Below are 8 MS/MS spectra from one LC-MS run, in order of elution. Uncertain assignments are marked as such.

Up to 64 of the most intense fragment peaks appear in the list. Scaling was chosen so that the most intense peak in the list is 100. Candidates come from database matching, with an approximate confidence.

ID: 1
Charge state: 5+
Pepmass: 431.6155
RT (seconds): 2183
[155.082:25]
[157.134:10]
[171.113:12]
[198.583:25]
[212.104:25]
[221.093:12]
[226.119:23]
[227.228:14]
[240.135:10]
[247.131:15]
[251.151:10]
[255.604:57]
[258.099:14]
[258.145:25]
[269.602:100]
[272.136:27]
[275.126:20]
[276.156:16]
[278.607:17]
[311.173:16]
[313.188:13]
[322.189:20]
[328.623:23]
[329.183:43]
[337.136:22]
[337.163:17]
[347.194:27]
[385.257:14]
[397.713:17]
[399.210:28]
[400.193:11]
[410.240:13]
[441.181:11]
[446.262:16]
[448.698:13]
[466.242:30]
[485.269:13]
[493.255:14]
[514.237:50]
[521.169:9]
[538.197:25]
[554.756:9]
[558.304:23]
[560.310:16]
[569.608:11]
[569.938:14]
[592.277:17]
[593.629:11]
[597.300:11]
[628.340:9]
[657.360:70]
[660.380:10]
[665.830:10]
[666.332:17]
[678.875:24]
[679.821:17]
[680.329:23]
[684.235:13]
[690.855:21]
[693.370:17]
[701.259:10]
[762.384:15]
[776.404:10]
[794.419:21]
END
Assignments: -
Rank 1: no peptide assigned

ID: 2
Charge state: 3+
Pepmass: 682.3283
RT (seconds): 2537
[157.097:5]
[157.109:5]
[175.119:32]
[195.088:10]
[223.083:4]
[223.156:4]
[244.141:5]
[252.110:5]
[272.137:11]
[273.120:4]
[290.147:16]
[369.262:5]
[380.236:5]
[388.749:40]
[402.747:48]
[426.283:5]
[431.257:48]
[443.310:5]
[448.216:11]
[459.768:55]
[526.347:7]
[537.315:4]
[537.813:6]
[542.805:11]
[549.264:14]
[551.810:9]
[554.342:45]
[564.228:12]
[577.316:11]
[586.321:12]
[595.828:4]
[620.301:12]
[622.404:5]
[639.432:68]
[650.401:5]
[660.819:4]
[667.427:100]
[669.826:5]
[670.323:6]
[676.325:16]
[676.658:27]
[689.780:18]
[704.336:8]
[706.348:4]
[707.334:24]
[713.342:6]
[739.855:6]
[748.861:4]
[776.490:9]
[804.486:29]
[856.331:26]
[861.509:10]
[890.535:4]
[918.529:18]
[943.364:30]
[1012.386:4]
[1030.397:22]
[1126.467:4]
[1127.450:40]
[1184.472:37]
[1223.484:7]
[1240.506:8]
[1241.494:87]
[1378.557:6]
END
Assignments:
mz,ion
175.119,y(1)
290.147,y(2)
448.216,y(4)
549.264,y(5)
620.301,y(6)
707.334,y(7)
856.331,y(8)
943.364,y(9)
1030.397,y(10)
1127.450,y(11)
564.228,y(11)(2+)
1184.472,y(12)
1241.494,y(13)
1378.557,y(14)
689.780,y(14)(2+)
369.262,b(3)
426.283,b(4)
554.342,b(5)
667.427,b(6)
804.486,b(7)
402.747,b(7)(2+)
861.509,b(8)
431.257,b(8)(2+)
918.529,b(9)
459.768,b(9)(2+)
551.810,b(11)(2+)
669.826,b(13)(2+)
713.342,b(14)(2+)
748.861,b(15)(2+)
157.109,y(1)-H2O
272.137,y(2)-H2O
273.120,y(2)-NH3
1012.386,y(10)-H2O
1223.484,y(13)-H2O
537.315,b(5)-NH3
650.401,b(6)-NH3
542.805,b(11)-H2O(2+)
586.321,b(12)-H2O(2+)
660.819,b(13)-H2O(2+)
704.336,b(14)-H2O(2+)
739.855,b(15)-H2O(2+)
526.347,a(5)
639.432,a(6)
776.490,a(7)
890.535,a(9)
676.325,precursor-H2O(3+)
676.658,precursor-NH3(3+)
195.088,int(HG)
252.110,int(HGG)
670.323,b(13)(2+)+i
Rank 1: RVLGQLHGGPSSC[+45.9877]SATGTN[+0.9840]R (very likely, 90%)

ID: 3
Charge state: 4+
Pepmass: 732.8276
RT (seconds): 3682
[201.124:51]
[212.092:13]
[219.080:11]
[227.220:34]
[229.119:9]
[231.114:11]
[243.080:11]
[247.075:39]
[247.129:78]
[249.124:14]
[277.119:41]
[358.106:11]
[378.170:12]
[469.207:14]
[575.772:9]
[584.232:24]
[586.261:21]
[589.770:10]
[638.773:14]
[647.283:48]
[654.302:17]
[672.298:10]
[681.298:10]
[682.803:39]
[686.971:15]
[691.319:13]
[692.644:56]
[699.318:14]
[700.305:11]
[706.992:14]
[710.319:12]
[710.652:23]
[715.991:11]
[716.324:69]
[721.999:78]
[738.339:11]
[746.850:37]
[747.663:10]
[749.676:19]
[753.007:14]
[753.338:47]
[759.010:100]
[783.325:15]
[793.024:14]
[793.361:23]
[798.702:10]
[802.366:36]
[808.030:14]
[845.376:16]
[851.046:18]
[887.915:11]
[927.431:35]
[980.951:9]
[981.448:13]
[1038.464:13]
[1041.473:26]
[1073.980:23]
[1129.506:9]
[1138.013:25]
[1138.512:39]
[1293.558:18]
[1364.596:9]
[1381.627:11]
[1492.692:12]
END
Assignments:
mz,ion
247.129,y(2)
378.170,y(3)
586.261,b(5)
700.305,b(6)
927.431,b(8)
1041.473,b(9)
589.770,b(10)(2+)
1293.558,b(11)
647.283,b(11)(2+)
1364.596,b(12)
682.803,b(12)(2+)
1492.692,b(13)
746.850,b(13)(2+)
887.915,b(16)(2+)
980.951,b(18)(2+)
654.302,b(18)(3+)
1038.464,b(19)(2+)
692.644,b(19)(3+)
1073.980,b(20)(2+)
716.324,b(20)(3+)
1138.013,b(21)(2+)
759.010,b(21)(3+)
808.030,b(22)(3+)
851.046,b(23)(3+)
229.119,y(2)-H2O
638.773,b(11)-NH3(2+)
738.339,b(13)-NH3(2+)
1129.506,b(21)-NH3(2+)
219.080,int(MD-CO)
247.075,int(MD)
249.124,int(FE-CO)
277.119,int(FE)
469.207,int(PGQGE)
584.232,int(PGQGED)
981.448,b(18)(2+)+i
1138.512,b(21)(2+)+i
Rank 1: RNEAN(deam)NINNHDAKPGQGEDAQFEMDI (long shot, 35%) / RN(deam)EANNINNHDAKPGQGEDAQFEMDI (long shot, 30%) / RNEANNIN(deam)NHDAKPGQGEDAQFEMDI (long shot, 30%)
Positional isomers that this scan does not fully resolve.

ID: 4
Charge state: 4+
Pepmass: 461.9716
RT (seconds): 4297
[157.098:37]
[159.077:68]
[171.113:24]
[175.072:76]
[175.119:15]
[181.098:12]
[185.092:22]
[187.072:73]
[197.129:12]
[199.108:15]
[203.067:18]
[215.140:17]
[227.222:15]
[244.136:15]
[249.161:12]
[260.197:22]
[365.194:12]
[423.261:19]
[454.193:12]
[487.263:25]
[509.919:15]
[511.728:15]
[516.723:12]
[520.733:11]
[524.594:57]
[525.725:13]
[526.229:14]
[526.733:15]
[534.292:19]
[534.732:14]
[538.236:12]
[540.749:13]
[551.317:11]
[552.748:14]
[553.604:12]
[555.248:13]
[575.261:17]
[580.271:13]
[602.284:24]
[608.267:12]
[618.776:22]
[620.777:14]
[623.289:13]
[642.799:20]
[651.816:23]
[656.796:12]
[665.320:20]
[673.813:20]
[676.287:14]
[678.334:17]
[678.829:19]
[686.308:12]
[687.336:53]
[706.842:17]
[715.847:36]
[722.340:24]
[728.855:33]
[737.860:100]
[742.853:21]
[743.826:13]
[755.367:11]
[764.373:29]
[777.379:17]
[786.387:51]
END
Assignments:
mz,ion
260.197,y(2)
423.261,y(3)
551.317,y(4)
552.748,y(9)(2+)
602.284,y(10)(2+)
651.816,y(11)(2+)
687.336,y(12)(2+)
737.860,y(13)(2+)
786.387,y(14)(2+)
187.072,b(2)
534.292,y(4)-NH3
678.334,y(12)-H2O(2+)
678.829,y(12)-NH3(2+)
728.855,y(13)-H2O(2+)
777.379,y(14)-H2O(2+)
454.193,b(5)-H2O
159.077,a(2)
157.098,int(SP-CO)
171.113,int(AV)
175.072,int(DS-CO)
181.098,int(PT-H2O)
185.092,int(SP)
199.108,int(PT)
203.067,int(DS)
Rank 1: ADSPTAVVTTSPEQYIK plus a calcium ion in place of two protons (+37.947 Da), site not determined (very likely, 90%)

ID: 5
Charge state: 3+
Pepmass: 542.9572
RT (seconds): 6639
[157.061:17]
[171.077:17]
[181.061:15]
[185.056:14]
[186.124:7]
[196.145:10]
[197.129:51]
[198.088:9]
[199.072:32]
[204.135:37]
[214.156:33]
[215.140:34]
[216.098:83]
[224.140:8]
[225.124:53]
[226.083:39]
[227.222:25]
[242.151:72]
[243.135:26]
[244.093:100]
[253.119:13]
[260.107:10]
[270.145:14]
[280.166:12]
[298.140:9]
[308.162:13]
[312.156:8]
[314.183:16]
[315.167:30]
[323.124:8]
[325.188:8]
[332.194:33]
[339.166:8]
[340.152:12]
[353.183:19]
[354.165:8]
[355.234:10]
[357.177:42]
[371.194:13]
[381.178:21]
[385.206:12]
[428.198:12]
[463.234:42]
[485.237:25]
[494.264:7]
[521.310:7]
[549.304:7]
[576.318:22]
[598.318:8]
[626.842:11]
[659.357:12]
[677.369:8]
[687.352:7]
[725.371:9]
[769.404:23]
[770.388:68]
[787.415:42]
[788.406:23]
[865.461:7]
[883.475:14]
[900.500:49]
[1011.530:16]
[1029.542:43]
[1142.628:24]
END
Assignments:
mz,ion
204.135,y(2)
332.194,y(3)
463.234,y(4)
576.318,y(5)
659.357,y(6)
787.415,y(7)
900.500,y(8)
1029.542,y(9)
1142.628,y(10)
244.093,b(2)
357.177,b(3)
485.237,b(4)
598.318,b(5)
186.124,y(2)-H2O
314.183,y(3)-H2O
315.167,y(3)-NH3
769.404,y(7)-H2O
770.388,y(7)-NH3
385.206,y(7)-H2O(2+)
883.475,y(8)-NH3
1011.530,y(9)-H2O
626.842,y(11)-H2O(2+)
226.083,b(2)-H2O
339.166,b(3)-H2O
340.152,b(3)-NH3
216.098,a(2)
197.129,int(T(-h2o)L)
214.156,int(LQ-CO)
215.140,int(EL-CO)
225.124,int(EL-H2O)
242.151,int(LQ)
243.135,int(EL)
260.107,int(MQ)
325.188,int(LQT(-h2o))
353.183,int(ELQ-H2O)
355.234,int(LQI)
371.194,int(ELQ)
Rank 1: NELQIELQT(-h2o)LMQGK (very likely, 85%)
Bonds covered: 11 of 13

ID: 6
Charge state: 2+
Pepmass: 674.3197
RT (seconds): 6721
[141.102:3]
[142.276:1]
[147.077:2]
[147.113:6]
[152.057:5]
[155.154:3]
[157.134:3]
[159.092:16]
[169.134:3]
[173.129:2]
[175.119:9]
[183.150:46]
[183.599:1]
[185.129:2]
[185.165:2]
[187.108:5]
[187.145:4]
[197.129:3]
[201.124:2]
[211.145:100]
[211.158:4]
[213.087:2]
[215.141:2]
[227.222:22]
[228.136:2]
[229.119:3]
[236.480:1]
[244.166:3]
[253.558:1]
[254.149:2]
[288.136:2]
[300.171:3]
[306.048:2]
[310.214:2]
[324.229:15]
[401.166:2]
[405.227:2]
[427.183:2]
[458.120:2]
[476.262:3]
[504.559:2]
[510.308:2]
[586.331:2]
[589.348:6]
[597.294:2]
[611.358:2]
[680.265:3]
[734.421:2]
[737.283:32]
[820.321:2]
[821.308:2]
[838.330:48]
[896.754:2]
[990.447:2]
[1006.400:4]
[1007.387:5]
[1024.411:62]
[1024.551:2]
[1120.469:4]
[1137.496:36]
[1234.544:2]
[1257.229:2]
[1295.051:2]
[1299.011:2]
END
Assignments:
mz,ion
175.119,y(1)
680.265,y(5)
737.283,y(6)
838.330,y(7)
1024.411,y(8)
1137.496,y(9)
211.145,b(2)
324.229,b(3)
510.308,b(4)
611.358,b(5)
820.321,y(7)-H2O
821.308,y(7)-NH3
1006.400,y(8)-H2O
1007.387,y(8)-NH3
1120.469,y(9)-NH3
183.150,a(2)
157.134,int(AI-CO)
185.129,int(AI)
288.136,int(WT)
300.171,int(IW)
159.092,imm(W)
Rank 1: [+26.0157]-IAIWTGNC[+45.9877]QNR (long shot, 30%)

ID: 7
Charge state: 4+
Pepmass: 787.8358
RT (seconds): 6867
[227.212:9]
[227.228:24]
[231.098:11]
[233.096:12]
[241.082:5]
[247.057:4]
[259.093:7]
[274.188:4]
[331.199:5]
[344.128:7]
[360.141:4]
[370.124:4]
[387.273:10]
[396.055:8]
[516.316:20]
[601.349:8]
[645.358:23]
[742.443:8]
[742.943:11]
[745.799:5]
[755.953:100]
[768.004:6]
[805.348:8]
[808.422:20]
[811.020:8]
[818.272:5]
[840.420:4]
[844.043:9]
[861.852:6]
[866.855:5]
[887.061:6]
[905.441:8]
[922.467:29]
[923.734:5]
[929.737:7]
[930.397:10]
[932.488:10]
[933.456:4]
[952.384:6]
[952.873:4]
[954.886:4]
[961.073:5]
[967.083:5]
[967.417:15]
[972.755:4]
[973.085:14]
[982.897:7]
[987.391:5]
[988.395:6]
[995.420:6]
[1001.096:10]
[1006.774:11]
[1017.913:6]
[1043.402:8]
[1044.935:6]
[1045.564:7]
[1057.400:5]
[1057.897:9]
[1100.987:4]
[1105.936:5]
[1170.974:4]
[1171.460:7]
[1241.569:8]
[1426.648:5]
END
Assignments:
mz,ion
274.188,y(2)
387.273,y(3)
516.316,y(4)
645.358,y(5)
808.422,y(6)
922.467,y(7)
1241.569,y(10)
1426.648,y(12)
987.391,y(17)(2+)
929.737,y(24)(3+)
972.755,y(25)(3+)
233.096,b(2)
861.852,b(15)(2+)
982.897,b(18)(2+)
1057.400,b(19)(2+)
905.441,y(7)-NH3
344.128,b(3)-H2O
360.141,int(TEE)
973.085,y(25)(3+)+i
1057.897,b(19)(2+)+i
Rank 1: MTEEEVETLLAGHEDANGC(mmts)INYEELVR with a calcium ion in place of two protons (+37.947 Da) (unlocalised) (toss-up, 40%)

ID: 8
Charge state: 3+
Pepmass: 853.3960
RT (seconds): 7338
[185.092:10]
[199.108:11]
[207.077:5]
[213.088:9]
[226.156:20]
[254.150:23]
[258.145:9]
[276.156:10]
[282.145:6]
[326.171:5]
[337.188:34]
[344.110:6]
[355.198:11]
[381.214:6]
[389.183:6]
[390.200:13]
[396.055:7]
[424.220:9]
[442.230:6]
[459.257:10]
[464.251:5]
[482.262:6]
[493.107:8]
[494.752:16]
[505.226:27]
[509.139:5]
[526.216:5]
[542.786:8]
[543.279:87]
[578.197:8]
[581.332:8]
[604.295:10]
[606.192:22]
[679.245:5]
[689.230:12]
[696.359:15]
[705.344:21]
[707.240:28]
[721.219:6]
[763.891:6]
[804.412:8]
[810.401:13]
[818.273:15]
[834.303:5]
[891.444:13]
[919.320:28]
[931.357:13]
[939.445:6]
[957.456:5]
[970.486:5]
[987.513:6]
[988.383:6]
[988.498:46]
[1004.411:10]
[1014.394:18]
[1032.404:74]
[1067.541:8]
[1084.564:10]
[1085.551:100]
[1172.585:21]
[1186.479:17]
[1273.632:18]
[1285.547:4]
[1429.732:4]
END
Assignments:
mz,ion
276.156,y(2)
390.200,y(3)
505.226,y(4)
604.295,y(5)
705.344,y(6)
804.412,y(7)
891.444,y(8)
988.498,y(9)
494.752,y(9)(2+)
1085.551,y(10)
543.279,y(10)(2+)
1172.585,y(11)
1273.632,y(12)
1429.732,y(14)
763.891,y(15)(2+)
199.108,b(2)
707.240,b(6)
919.320,b(8)
1032.404,b(9)
1186.479,b(11)
1285.547,b(12)
258.145,y(2)-H2O
970.486,y(9)-H2O
1067.541,y(10)-H2O
689.230,b(6)-H2O
1014.394,b(9)-H2O
679.245,a(6)
1004.411,a(9)
185.092,int(SP)
213.088,int(PD)
254.150,int(PGV)
282.145,int(SPP)
326.171,int(LPD)
344.110,int(PPC[+45.9877])
355.198,int(PGVT)
381.214,int(PPSV)
396.055,int(PC[+45.9877]C[+45.9877])
442.230,int(PGVTS)
482.262,int(PPSVT)
493.107,int(PPC[+45.9877]C[+45.9877])
509.139,int(PC[+45.9877]C[+45.9877]L)
581.332,int(PPSVTV)
606.192,int(PPC[+45.9877]C[+45.9877]L)
721.219,int(PC[+45.9877]C[+45.9877]LPD)
Rank 1: TPPC[+45.9877]C[+45.9877]LPDIPGVTSPPSVTVN[+0.9840]NEK (very likely, 85%)

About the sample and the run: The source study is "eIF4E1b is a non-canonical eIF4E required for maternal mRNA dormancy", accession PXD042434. Species sampled: Danio rerio. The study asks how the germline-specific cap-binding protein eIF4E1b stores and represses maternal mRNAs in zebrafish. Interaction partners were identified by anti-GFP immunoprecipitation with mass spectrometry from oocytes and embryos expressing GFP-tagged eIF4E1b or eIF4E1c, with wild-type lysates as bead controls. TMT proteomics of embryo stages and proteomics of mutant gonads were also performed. The proteins had been digested by trypsin. Dissociation method: HCD.